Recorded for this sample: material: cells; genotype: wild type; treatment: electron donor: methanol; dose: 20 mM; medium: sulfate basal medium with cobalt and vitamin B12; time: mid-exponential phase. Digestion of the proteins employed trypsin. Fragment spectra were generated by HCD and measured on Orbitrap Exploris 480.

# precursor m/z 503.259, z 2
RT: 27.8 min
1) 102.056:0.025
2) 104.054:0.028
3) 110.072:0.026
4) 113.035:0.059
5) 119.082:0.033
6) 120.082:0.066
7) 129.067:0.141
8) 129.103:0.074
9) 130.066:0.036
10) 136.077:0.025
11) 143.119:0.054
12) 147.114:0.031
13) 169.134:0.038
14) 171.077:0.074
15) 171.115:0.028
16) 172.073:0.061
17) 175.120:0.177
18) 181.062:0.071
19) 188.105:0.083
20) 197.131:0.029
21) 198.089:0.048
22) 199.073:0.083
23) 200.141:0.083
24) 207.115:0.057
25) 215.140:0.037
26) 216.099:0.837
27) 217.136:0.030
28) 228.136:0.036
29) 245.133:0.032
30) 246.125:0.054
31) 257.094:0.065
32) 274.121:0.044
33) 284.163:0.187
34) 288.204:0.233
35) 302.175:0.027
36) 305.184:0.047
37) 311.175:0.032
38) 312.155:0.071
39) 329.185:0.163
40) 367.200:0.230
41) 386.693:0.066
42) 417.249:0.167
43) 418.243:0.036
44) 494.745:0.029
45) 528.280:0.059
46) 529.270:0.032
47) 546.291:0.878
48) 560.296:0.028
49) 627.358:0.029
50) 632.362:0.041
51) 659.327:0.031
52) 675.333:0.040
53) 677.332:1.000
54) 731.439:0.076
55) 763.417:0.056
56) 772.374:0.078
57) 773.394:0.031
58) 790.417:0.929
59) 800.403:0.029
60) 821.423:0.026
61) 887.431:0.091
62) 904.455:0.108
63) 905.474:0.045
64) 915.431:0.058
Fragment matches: 175.120 y1, 288.204 y2, 417.249 y3, 546.291 y4, 677.332 y5, 790.417 y6, 904.455 y7, 216.099 b2, 329.185 b3, 528.280 y4-H2O, 529.270 y4-NH3, 659.327 y5-H2O, 773.394 y6-NH3, 887.431 y7-NH3, 198.089 b2-H2O, 199.073 b2-NH3, 311.175 b3-H2O, 312.155 b3-NH3, 188.105 a2, 494.745 precursor-NH3++, 200.141 NL-CO internal, 217.136 LM-CO internal, 228.136 NL internal, 245.133 LM internal, 102.056 E immonium, 104.054 M immonium
Assignment: TNLMEELR, confident
Calculated mass: 1004.4961 Da; Bond coverage: 7 of 7; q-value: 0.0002; Order not fixed by the main ion series: none